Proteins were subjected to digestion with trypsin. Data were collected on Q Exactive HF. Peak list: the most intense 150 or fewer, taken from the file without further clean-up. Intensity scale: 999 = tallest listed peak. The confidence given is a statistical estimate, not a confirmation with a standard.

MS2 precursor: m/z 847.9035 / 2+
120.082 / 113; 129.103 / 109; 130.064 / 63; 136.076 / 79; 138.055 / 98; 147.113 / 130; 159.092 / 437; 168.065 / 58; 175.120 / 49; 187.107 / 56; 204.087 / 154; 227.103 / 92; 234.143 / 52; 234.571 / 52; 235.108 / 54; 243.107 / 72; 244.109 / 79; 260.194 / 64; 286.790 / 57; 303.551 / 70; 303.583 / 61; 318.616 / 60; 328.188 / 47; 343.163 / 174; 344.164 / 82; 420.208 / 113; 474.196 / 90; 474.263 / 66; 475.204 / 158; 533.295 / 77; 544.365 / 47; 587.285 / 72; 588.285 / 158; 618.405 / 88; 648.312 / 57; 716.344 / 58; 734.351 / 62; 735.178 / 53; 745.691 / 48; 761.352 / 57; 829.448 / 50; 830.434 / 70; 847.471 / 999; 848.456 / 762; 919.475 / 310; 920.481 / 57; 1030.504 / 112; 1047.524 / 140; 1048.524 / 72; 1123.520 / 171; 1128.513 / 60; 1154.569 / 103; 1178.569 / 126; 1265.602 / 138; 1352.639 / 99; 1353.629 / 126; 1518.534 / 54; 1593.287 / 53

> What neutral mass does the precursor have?
That works out to 1693.792 Da: (m/z − 1.00728) × 2.

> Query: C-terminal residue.
It is lysine (K).

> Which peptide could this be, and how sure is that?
{"VGWSSMQASLDLGTDK": "99%"}

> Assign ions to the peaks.
| m/z | ion |
|---|---|
| 129.10 | a2 |
| 147.11 | y1 |
| 159.09 | Imm-W |
| 420.21 | y4 |
| 533.30 | y5 |
| 648.31 | y6 |
| 761.35 | y14-NH3^2+ |
| 830.43 | y8-H2O |
| 919.48 | y9 |
| 920.48 | y9 iso1 |
| 1030.50 | y10-NH3 |
| 1047.52 | y10 |
| 1048.52 | y10 iso1 |
| 1178.57 | y11 |
| 1265.60 | y12 |
| 1352.64 | y13 |

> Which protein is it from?
ATP-dependent RNA helicase DDX1 (DDX1, Q0IIK5), residues 147 to 162.

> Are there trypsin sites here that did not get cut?
No missed cleavages.

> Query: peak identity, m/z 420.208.
mz=420.208; ion=y4; description=the last 4 residues (GTDK), charge 1+

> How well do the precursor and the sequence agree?
Theoretical m/z 847.9063; mass error -3.4 ppm.